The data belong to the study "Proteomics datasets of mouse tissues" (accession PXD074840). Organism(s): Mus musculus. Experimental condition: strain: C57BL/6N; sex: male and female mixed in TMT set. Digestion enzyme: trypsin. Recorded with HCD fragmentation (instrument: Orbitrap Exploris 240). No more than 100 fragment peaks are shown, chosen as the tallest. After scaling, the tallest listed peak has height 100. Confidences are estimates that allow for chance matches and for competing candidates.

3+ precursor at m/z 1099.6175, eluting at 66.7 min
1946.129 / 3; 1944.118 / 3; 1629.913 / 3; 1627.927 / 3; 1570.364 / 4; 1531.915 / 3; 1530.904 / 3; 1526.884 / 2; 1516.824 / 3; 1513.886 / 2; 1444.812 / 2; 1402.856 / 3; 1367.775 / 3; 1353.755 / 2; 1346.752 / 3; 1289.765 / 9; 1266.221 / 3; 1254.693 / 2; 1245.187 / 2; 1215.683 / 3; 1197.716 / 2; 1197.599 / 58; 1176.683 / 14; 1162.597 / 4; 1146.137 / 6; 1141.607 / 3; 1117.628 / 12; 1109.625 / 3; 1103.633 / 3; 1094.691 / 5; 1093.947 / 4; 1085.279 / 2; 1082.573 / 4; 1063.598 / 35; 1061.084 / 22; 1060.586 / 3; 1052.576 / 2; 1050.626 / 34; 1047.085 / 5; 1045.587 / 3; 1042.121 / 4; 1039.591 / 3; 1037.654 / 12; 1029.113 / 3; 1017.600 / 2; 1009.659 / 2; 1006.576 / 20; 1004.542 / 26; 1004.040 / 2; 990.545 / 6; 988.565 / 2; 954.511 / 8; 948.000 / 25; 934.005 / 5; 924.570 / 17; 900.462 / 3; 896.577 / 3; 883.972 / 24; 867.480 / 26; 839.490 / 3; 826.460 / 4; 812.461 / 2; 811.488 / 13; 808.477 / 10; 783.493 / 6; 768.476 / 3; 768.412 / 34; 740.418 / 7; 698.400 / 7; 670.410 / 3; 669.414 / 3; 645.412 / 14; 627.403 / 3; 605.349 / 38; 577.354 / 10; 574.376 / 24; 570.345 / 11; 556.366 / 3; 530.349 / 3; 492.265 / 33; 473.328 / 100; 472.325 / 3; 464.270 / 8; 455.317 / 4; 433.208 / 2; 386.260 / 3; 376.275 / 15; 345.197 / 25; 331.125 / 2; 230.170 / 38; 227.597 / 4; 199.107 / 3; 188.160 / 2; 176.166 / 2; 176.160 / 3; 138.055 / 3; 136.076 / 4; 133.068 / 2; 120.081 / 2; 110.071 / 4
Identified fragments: 473.33 y2 | 1197.60 b8 | 605.35 b3 | 230.17 cleaved tag | 1063.60 y8 | 1050.63 y15 2+ | 768.41 b4 | 492.27 b2 | 867.48 b5 | 1004.54 b13 2+ | 948.00 b12 2+ | 345.20 b1 | 883.97 b11 2+ | 574.38 y3 | 1061.08 b14 2+ | 1006.58 y7 | 924.57 int(PK[TMT6plex]DQLL) | 376.28 y1 | 645.41 y4 | 1176.68 y9 | 811.49 int(PK[TMT6plex]DQL) | 1117.63 b15 2+ | 570.35 int(DPK[TMT6plex]) | 808.48 y5 | 577.35 a3 | 1289.77 y10 | 464.27 a2 | 954.51 b6 | 698.40 int(QDPK[TMT6plex]) | 740.42 a4 | 1146.14 b16 2+ | 455.32 y2-H2O | 136.08 immonium Y | 826.46 b10 2+ | 1082.57 b7 | 1093.95 parent-NH3 3+ | 1042.12 y15-NH3 2+ | 1627.93 y13-H2O | 199.11 int(PT) | 556.37 y3-H2O | 1346.75 y20 2+ | 1531.92 y12 isotope | 627.40 y4-H2O | 1045.59 y8-H2O | 1215.68 y18 2+ | 1530.90 y12 | 839.49 a5 | 1402.86 y11 | 1245.19 b18 2+ | 331.13 int(SQD) | 988.57 y7-H2O | 1052.58 b14-NH3 2+ | 120.08 immonium F | 1513.89 y12-NH3 | 433.21 int(PTYA)
Best candidate: [TMT6plex]-DFIYVSQDPK[TMT6plex]DQLLLGPTYATPK[TMT6plex], almost certain, 99%
Mods: a TMT 6/10/11-plex tag on the N-terminus, a TMT 6/10/11-plex tag on K10 and a TMT 6/10/11-plex tag on K23; Molecular formula: C145[13C]12H245N30[15N]3O43; Calculated mass: 3295.8313 Da; Bond coverage: 20 of 22; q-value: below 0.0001; Protein: Trifunctional enzyme subunit beta, mitochondrial (Hadhb, Q99JY0); Position in protein: 340-362; Residues the ladder does not order: P9-K10, P17-T18